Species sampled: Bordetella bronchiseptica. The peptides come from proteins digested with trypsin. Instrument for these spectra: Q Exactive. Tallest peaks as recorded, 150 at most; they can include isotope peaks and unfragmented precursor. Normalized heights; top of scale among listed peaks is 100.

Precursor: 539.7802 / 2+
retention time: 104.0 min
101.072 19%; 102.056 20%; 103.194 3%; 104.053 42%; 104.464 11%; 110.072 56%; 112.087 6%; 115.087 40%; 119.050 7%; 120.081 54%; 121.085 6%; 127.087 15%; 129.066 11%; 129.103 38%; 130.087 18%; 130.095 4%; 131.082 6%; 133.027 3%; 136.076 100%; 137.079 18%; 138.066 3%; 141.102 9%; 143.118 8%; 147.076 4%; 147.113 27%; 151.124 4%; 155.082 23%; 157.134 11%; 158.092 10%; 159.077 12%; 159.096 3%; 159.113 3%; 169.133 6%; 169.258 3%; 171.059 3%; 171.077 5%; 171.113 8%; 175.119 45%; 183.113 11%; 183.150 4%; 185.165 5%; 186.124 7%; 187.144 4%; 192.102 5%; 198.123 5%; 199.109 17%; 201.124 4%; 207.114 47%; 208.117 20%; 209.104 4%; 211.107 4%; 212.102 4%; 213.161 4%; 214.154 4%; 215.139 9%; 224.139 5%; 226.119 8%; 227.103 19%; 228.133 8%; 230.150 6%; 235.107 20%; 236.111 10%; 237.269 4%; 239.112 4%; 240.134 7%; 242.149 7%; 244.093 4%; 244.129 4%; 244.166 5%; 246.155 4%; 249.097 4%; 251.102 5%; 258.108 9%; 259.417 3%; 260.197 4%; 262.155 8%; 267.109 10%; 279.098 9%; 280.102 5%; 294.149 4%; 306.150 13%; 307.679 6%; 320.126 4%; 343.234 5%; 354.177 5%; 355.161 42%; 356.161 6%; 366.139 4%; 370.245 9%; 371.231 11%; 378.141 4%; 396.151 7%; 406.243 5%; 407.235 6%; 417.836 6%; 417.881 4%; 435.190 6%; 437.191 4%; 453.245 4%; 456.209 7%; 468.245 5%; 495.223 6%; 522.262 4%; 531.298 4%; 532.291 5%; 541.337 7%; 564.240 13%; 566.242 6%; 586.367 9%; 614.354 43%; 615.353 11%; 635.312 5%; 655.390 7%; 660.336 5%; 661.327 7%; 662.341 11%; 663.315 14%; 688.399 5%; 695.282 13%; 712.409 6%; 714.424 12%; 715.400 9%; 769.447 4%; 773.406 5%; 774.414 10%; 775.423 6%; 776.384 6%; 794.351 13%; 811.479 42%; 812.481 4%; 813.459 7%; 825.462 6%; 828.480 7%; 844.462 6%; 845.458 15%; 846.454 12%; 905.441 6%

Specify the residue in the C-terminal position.
Arginine (R)

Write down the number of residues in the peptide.
9 residues.

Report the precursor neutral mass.
The calculation (m/z − 1.00728) × 2 returns 1077.546 Da.

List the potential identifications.
AYALEQIDR
Certainty: 98%

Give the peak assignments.
175.119: y1+
531.298: y4+
660.336: y5+
773.406: y6+
844.462: y7+
235.107: b2+
306.150: b3+
158.092: y1-NH3+
207.114: a2+
101.072: immonium Q
102.056: immonium E
112.087: immonium R-NH3
136.076: immonium Y
137.079: immonium Y 13C

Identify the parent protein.
Isoleucine--tRNA ligase (ileS, Q7WKD5), residues 124 to 132.

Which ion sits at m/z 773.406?
m/z 773.406 = y6+; the last 6 residues (LEQIDR), charge 1+.

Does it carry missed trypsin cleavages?
Zero missed sites.

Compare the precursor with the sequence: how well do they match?
The error is +0.3 ppm relative to the theoretical m/z of 539.7800.